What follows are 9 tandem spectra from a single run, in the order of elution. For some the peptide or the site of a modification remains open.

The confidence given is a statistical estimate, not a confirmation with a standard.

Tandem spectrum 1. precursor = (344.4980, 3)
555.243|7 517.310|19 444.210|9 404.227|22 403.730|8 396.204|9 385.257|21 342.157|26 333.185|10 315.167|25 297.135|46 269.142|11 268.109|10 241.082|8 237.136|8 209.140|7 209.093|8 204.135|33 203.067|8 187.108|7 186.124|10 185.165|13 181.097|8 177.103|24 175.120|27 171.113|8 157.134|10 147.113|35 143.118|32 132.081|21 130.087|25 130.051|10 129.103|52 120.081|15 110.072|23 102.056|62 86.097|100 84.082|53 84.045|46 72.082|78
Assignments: {"72.082": "Imm-V", "84.045": "Imm-E-H2O", "84.082": "Imm-K-NH3", "102.056": "Imm-E", "110.072": "Imm-H", "120.081": "Imm-F", "129.103": "y1-H2O", "130.087": "y1-NH3", "147.113": "y1", "177.103": "a1", "186.124": "y2-H2O", "187.108": "y2-NH3", "204.135": "y2", "315.167": "y3-H2O", "342.157": "b2", "444.210": "y4-H2O"}
Suggested sequence: (+57.02)-FHVEEEGK, 0.40

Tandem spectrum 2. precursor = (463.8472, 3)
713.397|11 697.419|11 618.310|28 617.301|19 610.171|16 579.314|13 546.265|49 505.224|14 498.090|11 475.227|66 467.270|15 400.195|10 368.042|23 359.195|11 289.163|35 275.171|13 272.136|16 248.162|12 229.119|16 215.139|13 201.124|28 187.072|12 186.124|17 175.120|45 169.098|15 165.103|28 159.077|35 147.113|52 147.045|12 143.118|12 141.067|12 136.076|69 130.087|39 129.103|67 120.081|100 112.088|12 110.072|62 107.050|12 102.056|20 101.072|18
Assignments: {"101.072": "Imm-Q", "102.056": "Imm-E", "112.088": "Imm-R-NH3", "136.076": "Imm-Y", "175.120": "y1", "272.136": "y2-NH3", "289.163": "y2", "368.042": "b3", "400.195": "y3-H2O", "475.227": "y4", "546.265": "y5", "610.171": "b5", "617.301": "y6"}
Suggested sequence: DAQELYAAGENR + an iron(III) ion in place of three protons (+52.911 Da) (site open), 0.90

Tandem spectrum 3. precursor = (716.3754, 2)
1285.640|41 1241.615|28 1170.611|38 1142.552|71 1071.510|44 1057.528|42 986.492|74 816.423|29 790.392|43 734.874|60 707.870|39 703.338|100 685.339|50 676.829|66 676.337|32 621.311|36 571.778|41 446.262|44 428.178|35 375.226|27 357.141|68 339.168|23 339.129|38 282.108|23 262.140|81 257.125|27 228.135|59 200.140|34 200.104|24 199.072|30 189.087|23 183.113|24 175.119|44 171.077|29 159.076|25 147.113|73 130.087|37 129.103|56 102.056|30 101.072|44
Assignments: {"102.056": "Imm-E", "129.103": "y1-H2O", "130.087": "y1-NH3", "147.113": "y1", "262.140": "y2", "375.226": "y3", "446.262": "y4", "707.870": "parent-NH3++", "986.492": "b9", "1057.528": "b10", "1170.611": "b11", "1285.640": "b12"}
Suggested sequence: RELISNASDALDK, 0.85
Modifications: none
Explained intensity: 34%

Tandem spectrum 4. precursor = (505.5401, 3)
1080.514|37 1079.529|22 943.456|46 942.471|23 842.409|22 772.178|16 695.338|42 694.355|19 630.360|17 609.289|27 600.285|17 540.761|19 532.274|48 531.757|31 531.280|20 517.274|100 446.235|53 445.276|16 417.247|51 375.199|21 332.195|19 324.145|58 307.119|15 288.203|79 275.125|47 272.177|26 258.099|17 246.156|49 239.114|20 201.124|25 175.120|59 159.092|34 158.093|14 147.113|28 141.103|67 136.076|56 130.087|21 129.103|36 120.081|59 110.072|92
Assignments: {"110.072": "Imm-H", "136.076": "Imm-Y", "158.093": "y1-NH3", "175.120": "y1", "246.156": "y2", "375.199": "y3", "446.235": "y4", "517.274": "y5", "630.360": "y6", "772.178": "b6"}
Suggested sequence: SSHYDELLAAEAR and an iron(III) ion in place of three protons (+52.911 Da), position not fixed by the fragments, 0.90

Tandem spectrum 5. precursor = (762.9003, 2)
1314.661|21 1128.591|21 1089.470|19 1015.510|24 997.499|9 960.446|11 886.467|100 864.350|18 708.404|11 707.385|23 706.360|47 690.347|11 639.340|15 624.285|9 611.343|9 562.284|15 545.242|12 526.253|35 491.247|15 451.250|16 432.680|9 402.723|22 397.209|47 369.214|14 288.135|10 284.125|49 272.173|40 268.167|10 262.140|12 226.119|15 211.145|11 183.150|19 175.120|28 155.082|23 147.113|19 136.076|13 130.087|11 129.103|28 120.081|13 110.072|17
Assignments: {"129.103": "y1-H2O", "130.087": "y1-NH3", "147.113": "y1", "155.082": "internal PG", "183.150": "a2", "211.145": "b2", "262.140": "y2", "268.167": "b3", "284.125": "internal PGE", "369.214": "a4", "397.209": "b4", "491.247": "y4", "526.253": "internal PGELE", "562.284": "y5", "611.343": "a6", "639.340": "b6", "690.347": "y6", "706.360": "y13++", "886.467": "y8", "997.499": "y9-H2O", "1015.510": "y9", "1128.591": "y10", "1314.661": "y12"}
Suggested sequence: LPGELEPVQATQN(+0.98)K, 0.98
Modifications: deamidation on N13
Explained intensity: 66%

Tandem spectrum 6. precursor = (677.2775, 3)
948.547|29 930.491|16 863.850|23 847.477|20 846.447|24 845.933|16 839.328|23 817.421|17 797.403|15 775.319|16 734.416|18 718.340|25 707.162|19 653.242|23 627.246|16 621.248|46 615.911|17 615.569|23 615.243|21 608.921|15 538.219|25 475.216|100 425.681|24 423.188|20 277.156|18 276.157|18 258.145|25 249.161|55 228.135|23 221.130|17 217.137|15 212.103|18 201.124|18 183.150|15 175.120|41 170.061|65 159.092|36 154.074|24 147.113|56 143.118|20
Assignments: none made
Suggested sequence: unassigned

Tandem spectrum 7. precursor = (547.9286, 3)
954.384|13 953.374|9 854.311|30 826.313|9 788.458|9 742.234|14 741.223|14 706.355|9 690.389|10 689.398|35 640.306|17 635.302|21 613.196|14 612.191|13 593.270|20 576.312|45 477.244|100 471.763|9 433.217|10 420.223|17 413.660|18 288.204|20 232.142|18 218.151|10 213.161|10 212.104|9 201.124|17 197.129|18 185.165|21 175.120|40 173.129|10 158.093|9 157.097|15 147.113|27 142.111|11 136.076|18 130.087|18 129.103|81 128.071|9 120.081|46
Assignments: {"158.093": "y1-NH3", "175.120": "y1", "420.223": "y4", "477.244": "y5", "576.312": "y6", "612.191": "b5", "689.398": "y7", "741.223": "b6", "788.458": "y8", "826.313": "a7", "854.311": "b7", "953.374": "b8"}
Suggested sequence: KSDIDEIVLVGGSTR, carrying an iron(III) ion in place of three protons (+52.911 Da) at an undetermined site, 0.90

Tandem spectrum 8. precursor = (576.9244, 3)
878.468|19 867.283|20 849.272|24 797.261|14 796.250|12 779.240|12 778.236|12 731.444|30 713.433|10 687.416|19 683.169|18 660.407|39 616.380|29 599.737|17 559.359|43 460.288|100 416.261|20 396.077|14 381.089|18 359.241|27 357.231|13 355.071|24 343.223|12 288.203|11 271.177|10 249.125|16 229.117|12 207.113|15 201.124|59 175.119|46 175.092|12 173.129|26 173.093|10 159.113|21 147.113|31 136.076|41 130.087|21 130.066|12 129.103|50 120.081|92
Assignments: {"120.081": "Imm-F", "173.093": "internal AT", "173.129": "internal TV-CO", "175.119": "y1", "201.124": "internal TV", "207.113": "a2", "271.177": "y2-NH3", "288.203": "y2", "359.241": "y3", "460.288": "y4", "559.359": "y5", "660.407": "y6", "683.169": "b5", "713.433": "y7-H2O", "731.444": "y7", "778.236": "b6-H2O", "779.240": "b6-H2O isotope", "796.250": "b6", "849.272": "b7-H2O", "867.283": "b7"}
Suggested sequence: FSHEEIAMATVTALR, carrying an iron(III) ion in place of three protons (+52.911 Da) at an undetermined site, 0.90

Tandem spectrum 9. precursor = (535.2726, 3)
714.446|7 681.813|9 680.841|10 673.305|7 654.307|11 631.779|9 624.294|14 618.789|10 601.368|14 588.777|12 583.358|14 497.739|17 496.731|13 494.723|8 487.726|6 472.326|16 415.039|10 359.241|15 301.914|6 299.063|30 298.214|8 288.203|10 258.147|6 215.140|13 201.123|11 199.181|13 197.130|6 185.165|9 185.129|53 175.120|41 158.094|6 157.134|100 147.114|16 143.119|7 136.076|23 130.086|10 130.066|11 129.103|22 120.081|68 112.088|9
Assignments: {"112.088": "Imm-R-NH3", "157.134": "a2", "158.094": "y1-NH3", "175.120": "y1", "185.129": "b2", "288.203": "y2", "298.214": "b3", "359.241": "y3", "472.326": "y4", "583.358": "y5-H2O", "601.368": "y5", "714.446": "y6"}
Suggested sequence: ALIAGGGAPEIELALR with an iron(III) ion in place of three protons (+52.911 Da) (unlocalised), 0.90

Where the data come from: Organism: Homo sapiens. The digesting enzyme was trypsin. Fragmentation used: HCD.